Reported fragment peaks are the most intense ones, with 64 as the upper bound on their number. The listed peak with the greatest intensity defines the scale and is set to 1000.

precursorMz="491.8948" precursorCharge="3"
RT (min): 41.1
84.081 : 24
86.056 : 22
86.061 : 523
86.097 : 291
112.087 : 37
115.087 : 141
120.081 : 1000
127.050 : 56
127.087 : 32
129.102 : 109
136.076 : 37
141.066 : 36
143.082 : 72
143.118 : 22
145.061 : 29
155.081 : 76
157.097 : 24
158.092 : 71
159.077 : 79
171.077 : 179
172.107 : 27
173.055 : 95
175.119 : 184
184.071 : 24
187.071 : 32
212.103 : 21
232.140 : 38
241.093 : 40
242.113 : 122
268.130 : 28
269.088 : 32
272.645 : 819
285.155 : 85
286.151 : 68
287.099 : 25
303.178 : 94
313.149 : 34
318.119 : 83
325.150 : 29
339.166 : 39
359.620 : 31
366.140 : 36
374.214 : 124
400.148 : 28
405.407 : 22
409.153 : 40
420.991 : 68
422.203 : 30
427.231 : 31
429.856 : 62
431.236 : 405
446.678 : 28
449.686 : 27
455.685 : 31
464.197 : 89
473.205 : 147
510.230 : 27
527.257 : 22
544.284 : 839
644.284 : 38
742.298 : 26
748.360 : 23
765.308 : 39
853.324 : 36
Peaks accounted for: 120.081 is immonium F; 544.284 is y6; 272.645 is y6++; 431.236 is y5; 175.119 is y1; 171.077 is int. P[+15.9949]G; 115.087 is int. AA-CO; 374.214 is y4; 242.113 is int. P[+15.9949]GA; 173.055 is b2; 303.178 is y3; 159.077 is int. TG; 155.081 is int. GP; 143.082 is int. AA; 158.092 is y1-NH3; 286.151 is y3-NH3; 339.166 is int. PP[+15.9949]GA; 232.140 is y2; 112.087 is immonium R-NH3; 141.066 is int. TG-H2O; 366.140 is b5-H2O; 313.149 is int. P[+15.9949]GAA; 127.087 is int. GP-CO; 269.088 is b4-H2O; 145.061 is a2; 325.150 is int. GGPP[+15.9949]; 268.130 is int. GPP[+15.9949]; 287.099 is b4; 527.257 is y6-NH3; 212.103 is int. GGP
Shortlist:
* GDGGPP[+15.9949]GATGFP[+15.9949]GAAGR - 70%
* GDGGP[+15.9949]PGATGFP[+15.9949]GAAGR - 5%
Localization is not certain.

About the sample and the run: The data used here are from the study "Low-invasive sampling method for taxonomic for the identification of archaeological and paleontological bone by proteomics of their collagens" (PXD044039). The study tests a low-invasive bone sampling method using dermatological skin tape-discs, compared with bag, eraser, swab, buffer and destructive sampling, for collagen-based taxonomic identification of archaeological and paleontological bones. Bone micro-powder is digested and analysed by MALDI FTICR MS and LC-MS/MS. Sample details: material: bone. The sample was digested using trypsin. The experiment used Q Exactive Plus as its mass spectrometer.